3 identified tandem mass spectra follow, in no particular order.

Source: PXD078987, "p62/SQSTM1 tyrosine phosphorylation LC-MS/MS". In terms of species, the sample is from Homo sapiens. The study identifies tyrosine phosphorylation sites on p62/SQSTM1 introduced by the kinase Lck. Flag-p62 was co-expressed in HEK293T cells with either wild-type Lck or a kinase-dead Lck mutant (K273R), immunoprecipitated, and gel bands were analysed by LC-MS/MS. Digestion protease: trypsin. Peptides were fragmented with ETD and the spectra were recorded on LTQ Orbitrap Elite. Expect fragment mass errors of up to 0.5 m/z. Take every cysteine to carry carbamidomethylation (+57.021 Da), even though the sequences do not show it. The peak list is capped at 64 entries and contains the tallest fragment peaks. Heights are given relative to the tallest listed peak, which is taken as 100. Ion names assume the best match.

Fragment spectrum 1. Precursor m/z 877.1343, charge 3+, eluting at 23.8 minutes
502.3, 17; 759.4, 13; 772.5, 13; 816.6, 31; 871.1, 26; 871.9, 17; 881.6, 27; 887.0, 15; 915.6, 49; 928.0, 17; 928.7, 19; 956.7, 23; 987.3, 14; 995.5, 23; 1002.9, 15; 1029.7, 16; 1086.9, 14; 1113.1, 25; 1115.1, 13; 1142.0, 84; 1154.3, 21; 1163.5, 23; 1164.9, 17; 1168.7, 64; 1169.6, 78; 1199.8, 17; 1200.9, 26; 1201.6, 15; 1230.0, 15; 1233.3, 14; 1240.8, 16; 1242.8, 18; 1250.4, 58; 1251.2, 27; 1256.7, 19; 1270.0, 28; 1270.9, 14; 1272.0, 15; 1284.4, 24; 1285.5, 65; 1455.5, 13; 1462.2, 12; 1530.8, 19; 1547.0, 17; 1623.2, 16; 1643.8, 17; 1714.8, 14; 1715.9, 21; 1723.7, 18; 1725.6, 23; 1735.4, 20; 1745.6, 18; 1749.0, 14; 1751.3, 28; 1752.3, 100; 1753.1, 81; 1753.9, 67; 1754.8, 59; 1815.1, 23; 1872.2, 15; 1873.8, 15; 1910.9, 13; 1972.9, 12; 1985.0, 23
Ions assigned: 502.3 z5+; 759.4 z8+ or c7+; 816.6 c8+; 915.6 c9+; 987.3 z20++; 1029.7 c10+; 1201.6 z12+; 1250.4 z25++; 1530.8 z15+; 1643.8 c16+; 1715.9 z17+; 1815.1 z18+; 1872.2 c18+ or z19+; 1972.9 z20+; 1985.0 c19+
Suggested sequence: LVELDATGVNADITITDIISGLGSNK - 98%
Cleavages seen: 10 of 25
Species: Homo sapiens
Stretches of unproven order: V2-A6, T7-G8, D12-T14, I15-T16, D17-I19, S20-G21, L22-K26

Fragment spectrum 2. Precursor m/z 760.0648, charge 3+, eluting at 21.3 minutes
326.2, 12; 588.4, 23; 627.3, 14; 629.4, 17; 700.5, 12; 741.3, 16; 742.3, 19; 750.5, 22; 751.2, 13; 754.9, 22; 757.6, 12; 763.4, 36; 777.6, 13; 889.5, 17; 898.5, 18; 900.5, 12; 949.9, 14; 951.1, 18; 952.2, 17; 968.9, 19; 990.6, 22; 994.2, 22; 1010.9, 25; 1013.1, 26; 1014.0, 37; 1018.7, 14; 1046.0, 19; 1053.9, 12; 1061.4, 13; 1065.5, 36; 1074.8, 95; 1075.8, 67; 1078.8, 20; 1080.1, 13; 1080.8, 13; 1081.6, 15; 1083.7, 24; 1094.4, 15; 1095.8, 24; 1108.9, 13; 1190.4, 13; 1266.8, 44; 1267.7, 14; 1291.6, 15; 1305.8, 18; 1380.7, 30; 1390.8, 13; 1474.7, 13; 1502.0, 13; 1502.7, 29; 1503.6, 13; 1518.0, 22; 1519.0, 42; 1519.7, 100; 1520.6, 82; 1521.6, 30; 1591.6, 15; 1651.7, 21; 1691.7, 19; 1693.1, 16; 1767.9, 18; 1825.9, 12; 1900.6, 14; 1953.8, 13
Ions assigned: 588.4 z5+; 889.5 c8+ or y8+; 990.6 c9+; 1010.9 z19++; 1074.8 z20++; 1190.4 c11+; 1291.6 c12+; 1390.8 z13+; 1519.7 c14+; 1591.6 z15+; 1691.7 c16+
Suggested sequence: LESLDISNTSITDITALLACK - 90%
Cleavages seen: 9 of 20
Species: Homo sapiens
Stretches of unproven order: S3-I6, S7-N8, S10-I11, D13-I14, T15-A16, L17-K21

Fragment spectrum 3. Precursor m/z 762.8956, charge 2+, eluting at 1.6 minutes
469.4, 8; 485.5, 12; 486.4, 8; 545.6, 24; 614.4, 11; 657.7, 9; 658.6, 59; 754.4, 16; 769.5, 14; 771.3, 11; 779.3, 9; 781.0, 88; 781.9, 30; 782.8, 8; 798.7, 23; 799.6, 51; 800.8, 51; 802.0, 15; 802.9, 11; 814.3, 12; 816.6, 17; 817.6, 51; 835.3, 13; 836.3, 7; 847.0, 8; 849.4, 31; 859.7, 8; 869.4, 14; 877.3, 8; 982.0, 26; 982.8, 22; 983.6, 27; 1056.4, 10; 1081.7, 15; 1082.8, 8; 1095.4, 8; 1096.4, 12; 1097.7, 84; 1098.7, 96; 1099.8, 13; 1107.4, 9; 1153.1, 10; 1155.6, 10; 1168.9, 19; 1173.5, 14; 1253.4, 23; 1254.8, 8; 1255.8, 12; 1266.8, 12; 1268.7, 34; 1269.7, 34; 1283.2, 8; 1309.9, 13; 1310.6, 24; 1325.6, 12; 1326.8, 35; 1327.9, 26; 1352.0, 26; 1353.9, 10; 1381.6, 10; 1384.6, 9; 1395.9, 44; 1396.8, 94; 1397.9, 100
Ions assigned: 658.6 c7+; 754.4 z7+; 1097.7 c11+; 1168.9 c12+; 1309.9 z13+; 1395.9 c14+
Suggested sequence: KAGVNNGNPLDAVQQ - 90%
Cleavages seen: 6 of 14
Species: Streptomyces avidinii
Stretches of unproven order: K1-A2, G3-G7, P9-D11, V13-Q14